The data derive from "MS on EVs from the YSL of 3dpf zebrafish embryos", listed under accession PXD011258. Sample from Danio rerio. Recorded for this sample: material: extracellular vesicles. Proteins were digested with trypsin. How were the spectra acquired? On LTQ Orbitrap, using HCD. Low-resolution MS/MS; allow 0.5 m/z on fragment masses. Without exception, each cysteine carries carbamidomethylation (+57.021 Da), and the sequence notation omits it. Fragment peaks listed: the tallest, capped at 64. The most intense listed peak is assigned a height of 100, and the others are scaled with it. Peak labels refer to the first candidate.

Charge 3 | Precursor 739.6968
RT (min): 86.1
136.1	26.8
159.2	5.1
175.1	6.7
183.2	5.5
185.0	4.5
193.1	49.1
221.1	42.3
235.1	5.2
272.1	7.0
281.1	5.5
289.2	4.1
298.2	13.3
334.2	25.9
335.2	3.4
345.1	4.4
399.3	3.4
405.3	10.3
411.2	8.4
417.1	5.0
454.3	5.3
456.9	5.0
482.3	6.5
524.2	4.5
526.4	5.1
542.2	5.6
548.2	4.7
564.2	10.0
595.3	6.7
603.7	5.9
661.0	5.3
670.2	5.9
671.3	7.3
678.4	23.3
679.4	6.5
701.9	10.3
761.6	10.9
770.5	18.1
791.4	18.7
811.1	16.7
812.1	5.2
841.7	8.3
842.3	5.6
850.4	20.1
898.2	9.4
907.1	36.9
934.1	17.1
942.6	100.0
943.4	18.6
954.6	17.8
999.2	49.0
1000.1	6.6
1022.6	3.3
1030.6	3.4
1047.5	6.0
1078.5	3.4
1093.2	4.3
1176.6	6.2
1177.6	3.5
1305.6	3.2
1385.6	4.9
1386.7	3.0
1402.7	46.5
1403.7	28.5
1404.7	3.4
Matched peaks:
imm. Y	136.1
y1	175.1
a2	193.1
b2	221.1
b3	334.2
b4	405.3
y3	417.1
b8++	456.9
y8++	524.2
y4	564.2
y5	678.4
y5 M+1	679.4
y11++	701.9
y12++ or b13++	770.5
y6	791.4
y13-H2O++ or y13-NH3++	841.7
y13++	850.4
y14-H2O++ or y14-NH3++	898.2
y14++	907.1
y15++	942.6
y16++	999.2
y8-NH3	1030.6
y8	1047.5
y9	1176.6
y9 M+1	1177.6
y10	1305.6
y11	1402.7
y11 M+1	1403.7
Potential peptides:
1. GYLAICHPEEQQLNFIER [99%]
Theoretical neutral mass: 2216.0684 Da | Error: +0.1 ppm | Matched intensity: 70% | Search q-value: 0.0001 | Source protein: Transformation/transcription domain-associated protein (trrap, A0A0R4ITC5) | Residues: 2865-2882 | Organism: Danio rerio | Neutral mass: 2216.069 Da